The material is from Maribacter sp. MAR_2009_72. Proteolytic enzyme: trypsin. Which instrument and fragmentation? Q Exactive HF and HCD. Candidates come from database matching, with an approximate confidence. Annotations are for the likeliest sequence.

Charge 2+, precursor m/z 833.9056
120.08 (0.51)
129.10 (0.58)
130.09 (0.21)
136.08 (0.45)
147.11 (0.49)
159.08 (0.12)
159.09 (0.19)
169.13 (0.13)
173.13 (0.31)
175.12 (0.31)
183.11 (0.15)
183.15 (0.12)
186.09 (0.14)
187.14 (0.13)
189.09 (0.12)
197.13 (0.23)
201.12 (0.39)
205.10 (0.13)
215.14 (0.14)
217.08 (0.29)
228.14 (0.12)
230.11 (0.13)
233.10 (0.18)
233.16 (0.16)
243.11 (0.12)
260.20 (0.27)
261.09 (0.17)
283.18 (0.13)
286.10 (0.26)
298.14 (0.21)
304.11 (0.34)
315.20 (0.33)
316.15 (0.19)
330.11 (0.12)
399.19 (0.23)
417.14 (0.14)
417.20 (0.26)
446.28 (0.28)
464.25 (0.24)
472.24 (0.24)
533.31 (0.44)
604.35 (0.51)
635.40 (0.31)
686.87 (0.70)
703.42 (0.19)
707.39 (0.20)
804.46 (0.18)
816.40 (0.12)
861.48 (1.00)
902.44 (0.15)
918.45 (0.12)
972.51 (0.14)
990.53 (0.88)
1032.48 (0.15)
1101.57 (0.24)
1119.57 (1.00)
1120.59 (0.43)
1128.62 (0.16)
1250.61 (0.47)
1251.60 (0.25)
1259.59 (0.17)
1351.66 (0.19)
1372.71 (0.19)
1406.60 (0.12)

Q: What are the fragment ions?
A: y1 +K = 147.11, y2 +L = 260.20, y3 +W = 446.28, y4 +S = 533.31, y5 +A = 604.35, y6 +V = 703.42, y7 +T = 804.46, y8 +G = 861.48, y9 +E = 990.53, y10 +E = 1119.57, y11 +M = 1250.61, y12 +T = 1351.66, b2 +LS = 201.12, b3 +D = 316.15, b4 +T = 417.20, y1-H2O = 129.10, y1-NH3 = 130.09, y9-H2O = 972.51, y10-H2O = 1101.57, b2-H2O = 183.11, b3-H2O = 298.14, b4-H2O = 399.19, a2 = 173.13, internal GT = 159.08, internal DT-CO = 189.09, internal TM-CO = 205.10, internal DT = 217.08, internal TM = 233.10, internal ME = 261.09, internal SDT-H2O = 286.10, internal SDT = 304.11, immonium W = 159.09

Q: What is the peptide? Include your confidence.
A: {"LSDTMEEGTVASWLK": "99%"}

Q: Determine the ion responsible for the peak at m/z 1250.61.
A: The m/z 1250.61 peak is y11, meaning the last 11 residues (MEEGTVASWLK), charge 1+.

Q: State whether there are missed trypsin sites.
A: None were missed.

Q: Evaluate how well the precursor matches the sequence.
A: Expected m/z 833.9033; deviation +2.8 ppm.